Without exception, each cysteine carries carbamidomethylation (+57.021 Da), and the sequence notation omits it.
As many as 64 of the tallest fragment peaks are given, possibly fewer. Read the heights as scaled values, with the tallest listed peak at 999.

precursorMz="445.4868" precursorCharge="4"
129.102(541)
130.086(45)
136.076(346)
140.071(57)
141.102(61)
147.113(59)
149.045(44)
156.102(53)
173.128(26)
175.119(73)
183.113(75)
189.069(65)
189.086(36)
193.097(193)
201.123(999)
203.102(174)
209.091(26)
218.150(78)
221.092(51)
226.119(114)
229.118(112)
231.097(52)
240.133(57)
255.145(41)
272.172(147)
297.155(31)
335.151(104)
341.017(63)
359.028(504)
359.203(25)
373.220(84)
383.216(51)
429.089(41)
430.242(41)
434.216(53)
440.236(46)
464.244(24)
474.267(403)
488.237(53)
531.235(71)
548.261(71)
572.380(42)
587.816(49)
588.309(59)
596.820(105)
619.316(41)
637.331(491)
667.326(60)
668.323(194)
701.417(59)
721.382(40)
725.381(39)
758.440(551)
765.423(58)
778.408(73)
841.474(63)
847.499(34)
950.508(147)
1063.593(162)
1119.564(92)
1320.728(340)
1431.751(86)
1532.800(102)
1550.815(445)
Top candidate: DLTEKELANKYTTPR (almost certain)
Calculated mass: 1777.9210 Da
Intensity explained: 55%
Bonds covered: 13 of 14
Protein match: Uncharacterized protein (NEMVEDRAFT_v1g236715, A7RX67)
Protein's organism: Nematostella vectensis
Precursor neutral mass: 1777.918 Da
Order not fixed by the main ion series: D1-L2
Fragment matches: 201.123 a2, 637.331 y5, 1550.815 y13, 474.267 y4, 136.076 Imm-Y, 1320.728 y11, 203.102 internal TT, 1063.593 y9, 272.172 y2, 950.508 y8, 229.118 b2, 596.820 y10²⁺, 1532.800 y13-H2O, 1431.751 y12-H2O, 373.220 y3, 175.119 y1, 588.309 y10-NH3²⁺, 765.423 y6, 488.237 internal TEKE, 231.097 internal TE, 383.216 y6²⁺, 587.816 y10-H2O²⁺, 440.236 y7²⁺, 255.145 y2-NH3, 619.316 y5-H2O, 725.381 y12²⁺

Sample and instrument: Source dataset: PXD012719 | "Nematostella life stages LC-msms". The biological source of the sample is Nematostella vectensis. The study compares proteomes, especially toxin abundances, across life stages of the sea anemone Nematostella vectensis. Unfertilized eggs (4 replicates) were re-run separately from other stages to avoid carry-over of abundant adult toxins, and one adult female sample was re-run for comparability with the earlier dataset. Proteolysis was carried out with trypsin. Data acquired on Q Exactive. The software merged each recognised isotope cluster into one peak at charge 1.